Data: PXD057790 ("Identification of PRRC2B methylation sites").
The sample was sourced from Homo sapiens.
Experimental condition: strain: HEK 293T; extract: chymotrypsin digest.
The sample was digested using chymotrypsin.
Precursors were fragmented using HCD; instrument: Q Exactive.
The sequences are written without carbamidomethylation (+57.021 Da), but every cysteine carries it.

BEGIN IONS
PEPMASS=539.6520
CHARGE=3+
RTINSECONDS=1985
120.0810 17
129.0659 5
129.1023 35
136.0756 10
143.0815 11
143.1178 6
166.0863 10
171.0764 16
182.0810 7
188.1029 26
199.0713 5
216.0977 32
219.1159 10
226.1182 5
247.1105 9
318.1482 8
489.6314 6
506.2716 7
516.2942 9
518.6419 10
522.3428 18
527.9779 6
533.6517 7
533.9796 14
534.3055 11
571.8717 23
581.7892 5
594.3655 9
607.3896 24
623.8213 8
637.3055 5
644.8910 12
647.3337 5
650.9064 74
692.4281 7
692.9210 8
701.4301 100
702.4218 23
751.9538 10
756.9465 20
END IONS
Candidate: NTTSAVTVKSAIRRL (probable)
Molecular formula: C68H125N23O22 | Matched intensity: 55% | Bond coverage: 6 of 14 | Source protein: Large ribosomal subunit protein eL43 (RPL37A, P61513) | Position in protein: 72-86 | Neutral mass: 1615.934 Da
Matched peaks:
| m/z | ion |
|---|---|
| 522.3428 | y9^2 |
| 571.8717 | y10^2 |
| 607.3896 | y11^2 |
| 650.9064 | y12^2 |
| 701.4301 | y13^2 |
| 751.9538 | y14^2 |
| 216.0977 | b2 |
| 692.4281 | y13-H2O^2 |
| 692.9210 | y13-NH3^2 |
| 199.0713 | b2-NH3 |
| 188.1029 | a2 |
| 533.6517 | prec-H2O^3 |
| 533.9796 | prec-NH3^3 |